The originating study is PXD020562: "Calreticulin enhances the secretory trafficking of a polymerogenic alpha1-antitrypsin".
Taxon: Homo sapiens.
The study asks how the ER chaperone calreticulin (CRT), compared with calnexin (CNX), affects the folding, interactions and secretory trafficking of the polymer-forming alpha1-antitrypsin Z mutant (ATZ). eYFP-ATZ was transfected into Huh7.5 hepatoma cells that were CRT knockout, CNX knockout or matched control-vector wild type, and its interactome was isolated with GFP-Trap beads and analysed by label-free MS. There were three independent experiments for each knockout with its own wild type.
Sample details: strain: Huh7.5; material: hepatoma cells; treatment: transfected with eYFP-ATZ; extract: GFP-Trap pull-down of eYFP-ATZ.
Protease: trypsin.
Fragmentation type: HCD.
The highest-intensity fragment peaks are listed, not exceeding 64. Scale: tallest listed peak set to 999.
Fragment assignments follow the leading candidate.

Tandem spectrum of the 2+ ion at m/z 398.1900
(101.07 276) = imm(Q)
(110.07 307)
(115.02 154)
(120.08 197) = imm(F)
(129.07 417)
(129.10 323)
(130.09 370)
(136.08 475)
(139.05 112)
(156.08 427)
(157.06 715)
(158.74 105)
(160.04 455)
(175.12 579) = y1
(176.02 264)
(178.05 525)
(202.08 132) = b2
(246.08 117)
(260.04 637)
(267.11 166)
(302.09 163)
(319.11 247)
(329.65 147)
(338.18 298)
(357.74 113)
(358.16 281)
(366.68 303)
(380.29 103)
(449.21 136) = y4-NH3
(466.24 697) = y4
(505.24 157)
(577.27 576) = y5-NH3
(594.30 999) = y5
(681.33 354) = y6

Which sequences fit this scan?
* NSQSGFR	fairly confident

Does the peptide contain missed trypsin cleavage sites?
Missed sites: 0.

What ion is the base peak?
The ion y5 accounts for m/z 594.30: the last 5 residues (QSGFR), charge 1+.

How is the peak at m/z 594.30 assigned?
At m/z 594.30: y5, corresponding to the last 5 residues (QSGFR), charge 1+.

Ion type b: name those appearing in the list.
b2.